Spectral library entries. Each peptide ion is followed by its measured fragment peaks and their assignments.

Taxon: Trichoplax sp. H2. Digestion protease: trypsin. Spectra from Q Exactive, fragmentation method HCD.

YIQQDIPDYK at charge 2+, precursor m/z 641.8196
96.757,15
101.071,41 imm Q
120.081,16
129.102,64 y1-H2O
130.086,15 y1-NH3
136.075,89 imm Y
147.113,31 y1
175.119,8
183.149,32 internal-IP-CO
187.144,12
199.071,8
201.123,18 internal-DI-CO
211.144,23 internal-IP
213.087,8 internal-PD
229.118,9 internal-DI
230.114,8
237.090,14
240.097,12
242.149,9 internal-IQ
249.159,100 a2
262.139,19
277.154,17 b2
310.176,61 y2
310.212,11
327.239,12
355.124,14
359.709,19
376.150,8 internal-PDY
409.210,20
440.212,8
494.740,16 y8-H2O²⁺
508.276,17
522.254,68 y4
585.325,8
635.335,9 y5
718.411,49
750.371,13 y6
878.413,11
989.451,12 y8-NH3
1006.481,10 y8
Confidence: 0.99

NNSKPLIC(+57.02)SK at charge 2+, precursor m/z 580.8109
84.045,5
84.081,46 imm K-NH3
86.097,20 imm L/I
96.754,17
96.761,9
110.072,20
129.102,84 y1-H2O
130.087,6 y1-NH3
147.113,23 y1
149.045,7
167.055,6
175.120,20
182.128,5
183.113,9
184.072,16
187.144,52
198.124,7
200.139,8
210.124,7
211.145,7 internal-PL
212.067,23 b2-NH3
215.140,16
216.135,22 y2-H2O
229.093,44 b2
234.145,23 y2
316.125,18 b3
337.151,5
385.175,6
394.177,35 y3
434.221,6
507.263,8 y4
517.247,6
571.291,8 internal-PLIC(+57.02)S
571.801,8 prec-H2O²⁺
572.296,26 prec-NH3²⁺
650.291,9
717.397,100 y6
845.499,9 y7
932.517,10 y8
945.422,10
Confidence: 0.99